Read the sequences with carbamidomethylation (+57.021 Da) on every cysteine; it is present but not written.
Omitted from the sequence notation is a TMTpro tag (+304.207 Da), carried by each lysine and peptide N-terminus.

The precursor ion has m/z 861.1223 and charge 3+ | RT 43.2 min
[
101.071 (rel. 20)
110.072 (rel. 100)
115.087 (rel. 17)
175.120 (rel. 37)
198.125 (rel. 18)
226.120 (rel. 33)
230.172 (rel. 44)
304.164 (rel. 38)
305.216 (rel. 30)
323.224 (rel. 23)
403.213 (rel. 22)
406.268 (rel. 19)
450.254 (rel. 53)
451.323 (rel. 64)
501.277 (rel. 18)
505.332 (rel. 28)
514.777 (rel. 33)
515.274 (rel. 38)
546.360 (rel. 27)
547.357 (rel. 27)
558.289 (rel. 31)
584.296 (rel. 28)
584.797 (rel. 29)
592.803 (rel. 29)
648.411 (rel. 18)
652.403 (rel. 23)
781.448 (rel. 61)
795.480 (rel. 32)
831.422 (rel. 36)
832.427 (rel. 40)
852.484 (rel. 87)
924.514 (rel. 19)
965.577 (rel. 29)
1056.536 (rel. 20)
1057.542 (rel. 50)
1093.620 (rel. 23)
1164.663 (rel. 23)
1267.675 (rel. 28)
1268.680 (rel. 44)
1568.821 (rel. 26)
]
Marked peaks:
175.120,y1
403.213,y3
831.422,y7
1056.536,y9
546.360,b2
450.254,b5^2
514.777,b6^2
558.289,b7^2
592.803,b8-H2O^2
101.071,imm. Q
110.072,imm. H
305.216,cleaved tag
515.274,b6^2 13C
Putative peptide: LQTHDESSLPLPQPSPFMPR
How sure: 90%
Elemental formula: C109[13C]7H182N28[15N]2O34S; Theoretical neutral mass: 2580.3331 Da; Precursor error: +4.6 ppm; Taxon: Mus musculus; Neutral mass: 2580.345 Da; Order not fixed by the main ion series: L1-Q2, T3-D5, S8-L11, P12-Q13, P14-F17, M18-P19

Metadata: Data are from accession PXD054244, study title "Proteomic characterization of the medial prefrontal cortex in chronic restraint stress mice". The analysed material came from Mus musculus. Sample conditions: material: medial prefrontal cortex. The enzyme used for digestion was trypsin. Tandem mass spectra were obtained on Orbitrap Fusion Lumos.